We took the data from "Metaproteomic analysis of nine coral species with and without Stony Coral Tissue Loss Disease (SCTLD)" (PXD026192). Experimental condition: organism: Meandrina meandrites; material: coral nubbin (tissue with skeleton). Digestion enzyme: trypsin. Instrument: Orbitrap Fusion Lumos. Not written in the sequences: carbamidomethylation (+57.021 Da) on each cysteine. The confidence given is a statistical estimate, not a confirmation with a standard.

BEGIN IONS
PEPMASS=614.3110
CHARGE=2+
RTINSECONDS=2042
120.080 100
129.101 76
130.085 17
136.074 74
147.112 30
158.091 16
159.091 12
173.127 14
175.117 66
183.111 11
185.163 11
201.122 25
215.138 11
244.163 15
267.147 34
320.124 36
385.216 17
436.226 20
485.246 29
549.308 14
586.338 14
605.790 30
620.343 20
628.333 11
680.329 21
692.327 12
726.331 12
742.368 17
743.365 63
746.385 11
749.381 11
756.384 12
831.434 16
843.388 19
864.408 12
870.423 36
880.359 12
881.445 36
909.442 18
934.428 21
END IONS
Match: RLDGSVDFYR - 0.90
Modified residues: none
Cleavages seen: 4 of 9
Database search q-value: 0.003
Assignments:
ion	m/z
imm. F	120.080
imm. Y	136.074
y1-NH3	158.091
y1	175.117
b3	385.216
y3	485.246
p-NH3++	605.790
b6	628.333
b7-NH3	726.331
b7	743.365
y7	843.388